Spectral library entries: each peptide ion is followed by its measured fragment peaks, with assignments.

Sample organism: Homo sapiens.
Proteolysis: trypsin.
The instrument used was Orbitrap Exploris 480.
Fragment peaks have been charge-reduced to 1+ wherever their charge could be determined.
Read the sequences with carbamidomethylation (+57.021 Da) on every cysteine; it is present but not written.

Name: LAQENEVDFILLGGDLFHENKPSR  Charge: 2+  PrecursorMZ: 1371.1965
442.230, 11 b4
484.167, 4
487.298, 15 y4
501.195, 4 QENE internal
539.247, 6 b5-17
556.272, 6 b5
601.341, 29 y5
668.288, 13 b6-17
671.295, 4
685.315, 20 b6
715.291, 4
730.383, 23 y6
767.357, 9 b7-17
784.383, 18 b7
867.443, 28 y7
882.382, 4 b8-17
899.409, 36 b8
921.997, 9 y16^2
922.499, 12 y16^2 isotope
980.012, 5
1014.510, 17 y8
1028.456, 4
1029.051, 6 y18^2
1029.436, 7
1046.479, 26 b9
1094.058, 5
1127.595, 45 y9
1142.542, 8 b10-17
1150.592, 7 y20^2
1151.089, 13 y20^2 isotope
1159.565, 24 b10
1215.604, 7
1242.630, 7 y10
1243.618, 4
1255.617, 5 b11-17
1270.628, 5 y22-17^2
1272.647, 16 b11
1279.119, 4
1279.641, 14
1299.647, 22 y11
1349.678, 6
1354.184, 8
1356.667, 100 y12
1362.202, 19 p-18^2
1362.695, 69 p-17^2
1385.727, 11 b12
1469.748, 54 y13
1582.834, 63 y14
1614.794, 5 b15
1615.805, 7 b15 isotope
1695.919, 23 y15
1842.987, 38 y16
1843.986, 50 y16 isotope
1958.011, 30 y17
2012.034, 6
2013.009, 8
2057.079, 12 y18
2141.040, 6 b19
2142.052, 11 b19 isotope
2187.149, 5
2256.080, 6
2301.182, 5
2383.179, 11 b21
2384.198, 23 b21 isotope
Confidence: very strong

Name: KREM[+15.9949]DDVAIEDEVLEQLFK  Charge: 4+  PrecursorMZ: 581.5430
181.061, 3
183.113, 4
185.056, 5
185.128, 10 AI internal
185.165, 7 VL-28 internal
199.072, 4
213.160, 4 VL internal
214.154, 4 QL-28 internal
215.139, 11 IE-28 internal
217.082, 5 ED-28 internal
227.066, 13 ED-18 internal
240.098, 8 EQ-18 internal
242.150, 4 QL internal
243.134, 16 IE internal
245.077, 29 ED internal
258.108, 13 EQ internal
294.181, 33 y2
353.182, 8 LEQ-18 internal
356.109, 6 EDE-18 internal
358.161, 9 IED internal
371.192, 33 LEQ internal
374.120, 6 EDE internal
389.228, 11 y6^2
396.171, 14 b6^2
407.265, 15 y3
429.197, 4 AIED internal
431.685, 10
445.705, 13 b7^2
449.224, 5
467.227, 14
472.218, 4 b8-18^2
481.224, 48 b8^2
484.277, 9 LEQL internal
502.249, 4
517.315, 6 y4-18
518.298, 11 y4-17
523.770, 14
535.324, 20 y4
537.767, 30 b9^2
545.746, 5
593.282, 3 b10-18^2
602.289, 15 b10^2
627.801, 7
646.356, 9 y5-18
659.801, 68 b11^2
664.367, 64 y5
667.781, 6
692.321, 4
710.323, 9
715.318, 6 b12-18^2
724.322, 45 b12^2
773.325, 4 b6-18
773.856, 11 b13^2
777.451, 100 y6
791.334, 13 b6
862.375, 6
876.519, 22 y7
890.402, 12 b7
897.443, 8 b8-64
961.441, 36 b8
1074.526, 13 b9
1120.584, 3 y9
1318.593, 3 b11
1447.643, 3 b12
Confidence: very strong

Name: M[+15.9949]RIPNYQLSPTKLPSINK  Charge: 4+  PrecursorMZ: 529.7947
157.097, 12 SP-28 internal
167.082, 12 SP-18 internal
171.113, 11 PT-28 internal
173.129, 23 LS-28 internal
175.119, 51
176.020, 11
181.097, 17 PT-18 internal
185.092, 11 SP internal
187.144, 53
188.074, 10
197.128, 10
199.108, 12 PT internal
201.123, 22 LS internal
209.092, 10
212.103, 16 PN internal
215.139, 33
226.118, 26
233.095, 20
244.129, 13 y2-17
261.090, 19
261.156, 42 y2
271.025, 23
279.666, 13 y5^2
292.130, 18 YQ internal
292.155, 16
304.144, 18 b2
306.160, 24
327.202, 19 y6-18^2
330.144, 15
353.231, 13 b3-64
373.686, 22
375.167, 13 PNY internal
382.199, 12
389.232, 17 a3
396.197, 25 b6^2
417.228, 75 b3
461.271, 11 y4
472.289, 30
499.306, 64 y9^2
503.293, 19
527.320, 11
542.822, 38 y10^2
558.324, 82 y5
564.326, 28 b5-64
571.357, 11
599.365, 18 y11^2
618.317, 11
628.324, 100 b5
654.883, 20 y12-17^2
663.312, 11
663.892, 14
671.409, 29 y6
733.346, 27
743.441, 36
790.357, 18
791.386, 22 b6
799.504, 15 y7
815.499, 14
842.510, 16
846.431, 53
900.551, 14 y8
919.447, 13 b7
997.606, 26 y9
1084.642, 11 y10
Confidence: very strong